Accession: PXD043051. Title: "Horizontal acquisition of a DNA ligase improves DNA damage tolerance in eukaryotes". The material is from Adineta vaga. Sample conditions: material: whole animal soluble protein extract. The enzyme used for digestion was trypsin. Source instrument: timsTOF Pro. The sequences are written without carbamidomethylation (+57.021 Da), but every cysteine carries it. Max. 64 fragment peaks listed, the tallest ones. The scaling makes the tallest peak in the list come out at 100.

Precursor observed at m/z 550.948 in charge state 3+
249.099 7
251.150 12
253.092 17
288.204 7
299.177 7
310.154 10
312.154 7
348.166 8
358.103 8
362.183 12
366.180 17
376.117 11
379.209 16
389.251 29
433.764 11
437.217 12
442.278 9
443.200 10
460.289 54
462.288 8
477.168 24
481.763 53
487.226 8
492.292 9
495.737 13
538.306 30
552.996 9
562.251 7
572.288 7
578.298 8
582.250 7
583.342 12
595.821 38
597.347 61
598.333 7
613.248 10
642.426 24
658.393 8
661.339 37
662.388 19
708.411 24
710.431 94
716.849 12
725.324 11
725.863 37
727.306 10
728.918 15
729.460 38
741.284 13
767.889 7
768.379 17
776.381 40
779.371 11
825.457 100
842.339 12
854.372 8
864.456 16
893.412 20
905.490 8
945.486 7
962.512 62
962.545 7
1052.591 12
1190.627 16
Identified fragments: y2 +IR (288.204) | y3 +T (389.251) | y4 +A (460.289) | y5 +H (597.347) | y5^2 (299.177) | y6 +L (710.431) | y7 +D (825.457) | y8 +H (962.512) | y8^2 (481.763) | y9^2 +I (538.306) | y10 +D (1190.627) | y10^2 (595.821) | y11^2 +M (661.339) | y12^2 +E (725.863) | y13^2 +T (776.381) | y4-H2O (442.278) | y8-NH3 (945.486) | y12-H2O^2 (716.849) | b3-H2O (312.154) | b4-H2O (443.200) | internal IH (251.150) | internal HD (253.092) | internal HAT (310.154) | internal DIH (366.180) | internal EMD (376.117) | internal DLHA (437.217) | internal TEMD (477.168)
Putative IDs:
  VTEMDIHDLHATIR (firm)
Modified residues: none
Formula: C70H115N21O23S
Calculated mass: 1649.8195 Da
Backbone bonds with an ion: 12 of 13
Neutral mass: 1649.822 Da
Order not fixed by the main ion series: I13-R14